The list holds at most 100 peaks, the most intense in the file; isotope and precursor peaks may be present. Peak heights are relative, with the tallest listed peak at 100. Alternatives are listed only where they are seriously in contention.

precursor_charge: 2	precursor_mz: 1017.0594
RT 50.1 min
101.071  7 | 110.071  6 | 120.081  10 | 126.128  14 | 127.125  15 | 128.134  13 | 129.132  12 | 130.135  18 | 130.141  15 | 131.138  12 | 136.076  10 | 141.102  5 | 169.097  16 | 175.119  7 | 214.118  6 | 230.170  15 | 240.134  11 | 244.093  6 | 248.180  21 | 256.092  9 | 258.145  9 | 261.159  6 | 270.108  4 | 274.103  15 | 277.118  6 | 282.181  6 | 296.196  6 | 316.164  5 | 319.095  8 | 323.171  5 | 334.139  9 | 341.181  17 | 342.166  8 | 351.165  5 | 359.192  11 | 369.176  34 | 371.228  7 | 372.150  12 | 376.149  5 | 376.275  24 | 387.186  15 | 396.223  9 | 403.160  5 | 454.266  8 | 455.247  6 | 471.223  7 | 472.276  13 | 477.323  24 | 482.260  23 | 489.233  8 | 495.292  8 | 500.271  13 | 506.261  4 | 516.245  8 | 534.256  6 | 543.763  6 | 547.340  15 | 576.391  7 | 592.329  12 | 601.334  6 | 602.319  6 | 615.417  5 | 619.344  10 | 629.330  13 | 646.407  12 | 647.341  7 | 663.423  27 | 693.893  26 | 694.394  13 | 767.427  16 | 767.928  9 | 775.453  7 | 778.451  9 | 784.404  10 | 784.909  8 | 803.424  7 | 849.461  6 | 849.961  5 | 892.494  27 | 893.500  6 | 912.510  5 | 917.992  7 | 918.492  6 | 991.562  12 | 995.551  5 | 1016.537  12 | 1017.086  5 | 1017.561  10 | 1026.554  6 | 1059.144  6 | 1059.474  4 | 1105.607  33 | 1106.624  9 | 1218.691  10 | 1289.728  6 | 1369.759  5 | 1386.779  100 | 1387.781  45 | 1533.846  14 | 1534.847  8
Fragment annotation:
m/z 120.081: immonium F
m/z 126.128: tag reporter
m/z 127.125: tag reporter
m/z 128.134: tag reporter
m/z 129.132: tag reporter
m/z 130.135: tag reporter
m/z 130.141: tag reporter
m/z 131.138: tag reporter
m/z 141.102: PA-CO internal
m/z 169.097: PA internal
m/z 214.118: NV internal
m/z 230.170: whole tag
m/z 240.134: GSL-H2O internal
m/z 256.092: b3-H2O
m/z 258.145: GSL internal
m/z 261.159: LF internal
m/z 274.103: b3
m/z 282.181: PAI internal
m/z 316.164: FPA internal
m/z 359.192: a4
m/z 369.176: b4-H2O
m/z 371.228: GSLL internal
m/z 376.275: y1
m/z 387.186: b4
m/z 396.223: PAIN internal
m/z 472.276: a5
m/z 477.323: y2
m/z 482.260: b5-H2O
m/z 495.292: PAINV internal
m/z 500.271: b5
m/z 576.391: y3
m/z 601.334: y9-NH3(2+)
m/z 619.344: a6
m/z 629.330: b6-H2O
m/z 647.341: b6
m/z 663.423: y4
m/z 693.893: y11(2+)
m/z 694.394: y11(2+) M+1
m/z 767.427: y12(2+)
m/z 767.928: y12(2+) M+1
m/z 778.451: y5
m/z 892.494: y6
m/z 893.500: y6 M+1
m/z 991.562: y7
m/z 1105.607: y8
m/z 1218.691: y9
m/z 1289.728: y10
m/z 1369.759: y11-NH3
m/z 1386.779: y11
m/z 1387.781: y11 M+1
m/z 1533.846: y12
m/z 1534.847: y12 M+1
First choice: EGSLLFPAINVNDSVTK(tmt)
Estimated confidence: firm
Error: -0.1 ppm; From protein: Adenosylhomocysteinase (ahcY, A0A6P1ZNC1); Position in protein: 216-232; Species: Oceanidesulfovibrio marinus; Observed mass: 2032.104 Da; Order taken from the database: E1-S3

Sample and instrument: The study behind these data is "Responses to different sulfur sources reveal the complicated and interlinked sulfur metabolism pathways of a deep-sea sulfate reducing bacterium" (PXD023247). Sample organism: Oceanidesulfovibrio marinus. Recorded for this sample: run type: fraction series; strain: CS1; material: cells. The sample was digested using trypsin. The instrument was Q Exactive Plus, and the fragmentation method was HCD.